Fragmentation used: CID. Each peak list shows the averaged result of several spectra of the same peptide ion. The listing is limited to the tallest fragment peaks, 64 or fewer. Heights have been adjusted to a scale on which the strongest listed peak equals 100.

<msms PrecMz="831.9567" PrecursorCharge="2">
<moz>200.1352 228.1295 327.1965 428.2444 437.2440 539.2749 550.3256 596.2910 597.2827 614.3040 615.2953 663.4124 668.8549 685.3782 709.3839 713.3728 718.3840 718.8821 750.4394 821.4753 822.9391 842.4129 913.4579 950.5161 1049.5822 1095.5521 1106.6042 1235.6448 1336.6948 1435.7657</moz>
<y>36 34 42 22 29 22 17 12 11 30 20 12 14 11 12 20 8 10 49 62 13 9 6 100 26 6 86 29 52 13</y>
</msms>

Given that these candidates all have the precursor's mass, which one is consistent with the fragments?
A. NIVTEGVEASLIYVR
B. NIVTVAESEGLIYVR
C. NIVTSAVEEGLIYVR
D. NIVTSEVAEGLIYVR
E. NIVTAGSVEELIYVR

Best fit: A

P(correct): 99%
Fragment assignments:
a2: 200.1352
b2: 228.1295
b3: 327.1965
b4: 428.2444
y3: 437.2440
b5-H2O: 539.2749
y4: 550.3256
b6-H2O: 596.2910
b6-NH3: 597.2827
b6: 614.3040
y5: 663.4124
y12^2: 668.8549
a7: 685.3782
y13-H2O^2: 709.3839
b7: 713.3728
y13^2: 718.3840
y13^2 13C: 718.8821
y6: 750.4394
y7: 821.4753
precursor-H2O^2: 822.9391
b8: 842.4129
b9: 913.4579
y8: 950.5161
y9: 1049.5822
b11-H2O: 1095.5521
y10: 1106.6042
y11: 1235.6448
y12: 1336.6948
y13: 1435.7657